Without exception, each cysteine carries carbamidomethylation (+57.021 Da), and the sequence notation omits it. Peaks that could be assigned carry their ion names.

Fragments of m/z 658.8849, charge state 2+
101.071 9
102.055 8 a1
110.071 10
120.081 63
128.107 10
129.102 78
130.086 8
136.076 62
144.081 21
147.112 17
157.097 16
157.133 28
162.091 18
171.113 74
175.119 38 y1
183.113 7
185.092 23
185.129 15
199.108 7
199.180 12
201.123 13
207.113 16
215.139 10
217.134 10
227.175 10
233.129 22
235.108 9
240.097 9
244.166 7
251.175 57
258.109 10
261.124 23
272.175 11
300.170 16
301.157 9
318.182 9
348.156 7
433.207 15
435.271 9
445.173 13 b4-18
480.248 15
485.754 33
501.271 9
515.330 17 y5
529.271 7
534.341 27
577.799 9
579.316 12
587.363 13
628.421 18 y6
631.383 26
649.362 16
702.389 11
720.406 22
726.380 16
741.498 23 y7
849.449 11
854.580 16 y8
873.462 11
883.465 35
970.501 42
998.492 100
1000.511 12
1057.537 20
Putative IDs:
- ESVM[Oxidation]IIIGALVR | fairly confident, 90%
Mods: oxidation on M4; Elemental formula: C58H105N15O17S; Calculated monoisotopic mass: 1315.7534 Da; Intensity explained: 10%; Protein match: Microsomal triglyceride transfer protein large subunit (Mttp, O08601); Protein positions: 426-437; Taxon: Mus musculus; Residues whose order the peaks leave open: E1-M4, G8-V11

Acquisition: Species sampled: Mus musculus. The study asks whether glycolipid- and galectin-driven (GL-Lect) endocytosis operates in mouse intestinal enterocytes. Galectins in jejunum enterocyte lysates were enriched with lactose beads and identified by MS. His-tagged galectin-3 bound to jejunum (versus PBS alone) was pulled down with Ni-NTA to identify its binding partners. Conditions of this sample: strain: C57BL/6; material: jejunum enterocytes. Proteins were subjected to digestion with trypsin. MS/MS fragmentation: HCD.